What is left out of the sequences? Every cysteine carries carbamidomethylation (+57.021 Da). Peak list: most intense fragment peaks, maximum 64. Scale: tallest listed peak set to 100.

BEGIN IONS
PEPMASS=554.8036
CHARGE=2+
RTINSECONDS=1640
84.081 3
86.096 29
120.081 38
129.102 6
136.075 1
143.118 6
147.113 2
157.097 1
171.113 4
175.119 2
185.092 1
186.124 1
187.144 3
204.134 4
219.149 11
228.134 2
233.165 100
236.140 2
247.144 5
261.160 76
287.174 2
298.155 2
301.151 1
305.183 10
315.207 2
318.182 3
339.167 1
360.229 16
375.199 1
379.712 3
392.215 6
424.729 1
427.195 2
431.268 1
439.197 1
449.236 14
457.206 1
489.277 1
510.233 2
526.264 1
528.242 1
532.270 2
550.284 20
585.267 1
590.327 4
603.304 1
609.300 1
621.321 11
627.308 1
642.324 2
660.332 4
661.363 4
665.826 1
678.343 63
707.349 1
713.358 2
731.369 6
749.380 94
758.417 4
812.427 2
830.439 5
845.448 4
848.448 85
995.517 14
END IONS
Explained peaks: 147.113 -> y1, 204.134 -> y2, 305.183 -> y3, 392.215 -> y4, 449.236 -> y5, 550.284 -> y6, 621.321 -> y7, 678.343 -> y8, 749.380 -> y9, 848.448 -> y10, 424.729 -> y10++, 995.517 -> y11, 261.160 -> b2, 360.229 -> b3, 431.268 -> b4, 129.102 -> y1-H2O, 186.124 -> y2-H2O, 287.174 -> y3-H2O, 532.270 -> y6-H2O, 660.332 -> y8-H2O, 731.369 -> y9-H2O, 830.439 -> y10-H2O, 233.165 -> a2, 143.118 -> internal VA-CO, 171.113 -> internal VA, 219.149 -> internal FV-CO, 228.134 -> internal VAG, 247.144 -> internal FV, 301.151 -> internal AGAT, 318.182 -> internal FVA, 84.081 -> Imm-K-NH3, 86.096 -> Imm-L/I, 120.081 -> Imm-F
Peptide candidates:
1. IFVAGATGSTGK - very strong, 99%
Modifications: none | Calculated monoisotopic mass: 1107.5924 Da | Mass error: +0.2 ppm | Cleavages seen: 11 of 11 | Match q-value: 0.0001 | From protein: NAD(P)-binding domain-containing protein (KIW84_041239, A0A9D4X7J3) | Residues: 59-70 | Taxon: Pisum sativum | Stretches of unproven order: none

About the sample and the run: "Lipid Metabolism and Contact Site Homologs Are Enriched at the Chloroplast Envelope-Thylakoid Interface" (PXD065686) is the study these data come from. Sample organism: Lathyrus oleraceus. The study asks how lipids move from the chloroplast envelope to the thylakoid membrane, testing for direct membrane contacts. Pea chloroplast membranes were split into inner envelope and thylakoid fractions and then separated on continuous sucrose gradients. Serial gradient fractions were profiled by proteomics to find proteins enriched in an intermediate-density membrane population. Sample conditions: material: chloroplast membrane fraction; extract: sucrose gradient membrane fraction, in-gel tryptic digest. Cleavage enzyme: trypsin. Tandem mass spectra were obtained on Orbitrap Eclipse.